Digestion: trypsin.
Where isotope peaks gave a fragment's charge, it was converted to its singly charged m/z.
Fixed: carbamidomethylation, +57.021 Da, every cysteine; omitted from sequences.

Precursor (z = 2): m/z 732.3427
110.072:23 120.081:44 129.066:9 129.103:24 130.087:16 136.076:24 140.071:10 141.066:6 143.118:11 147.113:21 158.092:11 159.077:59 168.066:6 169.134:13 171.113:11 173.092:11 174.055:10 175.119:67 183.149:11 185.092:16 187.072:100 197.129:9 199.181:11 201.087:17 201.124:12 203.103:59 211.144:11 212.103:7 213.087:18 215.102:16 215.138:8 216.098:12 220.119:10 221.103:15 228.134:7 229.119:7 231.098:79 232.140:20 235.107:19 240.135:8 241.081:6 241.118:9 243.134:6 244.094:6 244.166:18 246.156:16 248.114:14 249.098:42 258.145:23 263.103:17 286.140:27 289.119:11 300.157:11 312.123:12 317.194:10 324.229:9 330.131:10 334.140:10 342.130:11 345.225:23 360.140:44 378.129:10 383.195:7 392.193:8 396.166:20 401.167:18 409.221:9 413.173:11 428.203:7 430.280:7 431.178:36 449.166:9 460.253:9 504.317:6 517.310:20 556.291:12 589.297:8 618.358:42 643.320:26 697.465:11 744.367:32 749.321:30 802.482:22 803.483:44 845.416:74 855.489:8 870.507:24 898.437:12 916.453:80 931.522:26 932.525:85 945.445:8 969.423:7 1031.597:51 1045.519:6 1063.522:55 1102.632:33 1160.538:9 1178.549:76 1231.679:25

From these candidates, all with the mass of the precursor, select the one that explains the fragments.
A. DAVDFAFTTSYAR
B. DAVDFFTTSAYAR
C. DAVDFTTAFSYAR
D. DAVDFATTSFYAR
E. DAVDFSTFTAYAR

It is D, DAVDFATTSFYAR. Matched b and y fragment ions: 10 for A, 9 for B, 10 for C, 13 for D and 9 for E.

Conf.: 0.99
Peak assignments:
175.119  y_1+
246.156  y_2+
409.221  y_3+
556.291  y_4+
643.320  y_5+
744.367  y_6+
845.416  y_7+
916.453  y_8+
1063.522  y_9+
1178.549  y_10+
187.072  b_2+
286.140  b_3+
401.167  b_4+
158.092  y_1-NH3+
392.193  y_3-NH3+
898.437  y_8-H2O+
1045.519  y_9-H2O+
1160.538  y_10-H2O+
159.077  a_2+
258.145  a_3+
334.140  int(DFA)
120.081  immonium F
136.076  immonium Y